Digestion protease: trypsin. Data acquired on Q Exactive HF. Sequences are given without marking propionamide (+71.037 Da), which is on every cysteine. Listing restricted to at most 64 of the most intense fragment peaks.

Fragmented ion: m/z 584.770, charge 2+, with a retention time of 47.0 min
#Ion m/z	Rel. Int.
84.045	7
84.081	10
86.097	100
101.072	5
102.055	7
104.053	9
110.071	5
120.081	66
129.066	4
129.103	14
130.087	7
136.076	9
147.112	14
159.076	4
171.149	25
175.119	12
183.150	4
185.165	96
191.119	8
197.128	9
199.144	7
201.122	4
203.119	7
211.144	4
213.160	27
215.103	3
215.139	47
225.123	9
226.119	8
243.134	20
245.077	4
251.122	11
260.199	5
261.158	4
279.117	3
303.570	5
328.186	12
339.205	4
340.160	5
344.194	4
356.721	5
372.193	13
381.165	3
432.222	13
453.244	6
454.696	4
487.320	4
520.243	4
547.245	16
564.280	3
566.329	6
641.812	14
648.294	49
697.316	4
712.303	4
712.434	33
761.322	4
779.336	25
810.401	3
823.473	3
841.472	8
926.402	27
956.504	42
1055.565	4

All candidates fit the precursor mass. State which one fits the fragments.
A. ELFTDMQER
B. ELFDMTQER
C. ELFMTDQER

C: ELFMTDQER.

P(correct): 99%
Peaks accounted for: 84.045 imm(E-H2O), 86.097 imm(L/I), 101.072 imm(Q), 102.055 a1, 104.053 imm(M), 120.081 imm(F), 175.119 y1, 215.139 a2, 225.123 b2-H2O, 243.134 b2, 251.122 int. FM-CO, 261.158 int. LF, 279.117 int. FM, 372.193 b3-H2O, 381.165 y6-H2O^2+, 432.222 y3, 454.696 y7-H2O^2+, 520.243 y8^2+, 547.245 y4, 648.294 y5, 761.322 y6-H2O, 779.336 y6, 926.402 y7